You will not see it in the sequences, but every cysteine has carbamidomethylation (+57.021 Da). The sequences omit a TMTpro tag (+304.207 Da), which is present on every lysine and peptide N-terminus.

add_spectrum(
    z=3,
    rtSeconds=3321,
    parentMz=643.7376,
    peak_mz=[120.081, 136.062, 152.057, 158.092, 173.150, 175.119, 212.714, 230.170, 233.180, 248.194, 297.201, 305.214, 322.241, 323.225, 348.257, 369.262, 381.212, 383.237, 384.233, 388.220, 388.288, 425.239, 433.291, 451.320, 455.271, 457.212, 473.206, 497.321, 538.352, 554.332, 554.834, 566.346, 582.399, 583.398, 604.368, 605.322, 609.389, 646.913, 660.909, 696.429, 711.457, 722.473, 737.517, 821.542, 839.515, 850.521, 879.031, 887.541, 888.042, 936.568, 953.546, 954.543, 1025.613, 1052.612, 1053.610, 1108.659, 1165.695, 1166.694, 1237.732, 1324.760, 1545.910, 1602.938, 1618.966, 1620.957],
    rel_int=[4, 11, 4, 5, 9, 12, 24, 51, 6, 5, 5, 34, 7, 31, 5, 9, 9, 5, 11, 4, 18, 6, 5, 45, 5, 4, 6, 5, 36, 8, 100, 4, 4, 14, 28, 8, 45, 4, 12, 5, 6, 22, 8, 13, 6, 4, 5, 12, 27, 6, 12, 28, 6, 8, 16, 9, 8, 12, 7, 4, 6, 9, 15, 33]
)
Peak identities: y1 451.320 | y2 538.352 | y3 609.389 | y4 722.473 | y5 821.542 | y6 936.568 | b1 737.517 | b1++ 369.262 | b2++ 433.291 | b3++ 497.321 | b4 1108.659 | b4++ 554.834 | b5++ 604.368 | b6++ 660.909 | b7++ 696.429 | tag ion 305.214
Suggested sequence: KQQDVIASK (prob. 99%)
Formula: C67[13C]21H152N16[15N]6O24
Calculated mass: 1928.1876 Da
Precursor error: +1.7 ppm
Matched intensity: 43%
Cleavages seen: 8 of 8
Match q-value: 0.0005
Protein match: Lactotransferrin (Ltf, P08071)
Organism: Mus musculus
Observed mass: 1928.191 Da
Stretches of unproven order: none

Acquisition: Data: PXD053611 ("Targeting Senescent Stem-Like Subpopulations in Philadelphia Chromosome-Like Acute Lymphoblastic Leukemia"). Sample species: Mus musculus. The sample: run type: fraction series; material: leukemia cells from xenograft; health: CRLF2-rearranged Ph-like B-cell acute lymphoblastic leukemia; treatment: ruxolitinib in vivo; extract: TiO2 phosphopeptide enrichment; mixed channels: ruxolitinib 0, 3, 7, 28, 56 days in two xenograft models; fraction: 15. Digestion of the proteins employed trypsin. Acquired on Q Exactive HF with HCD.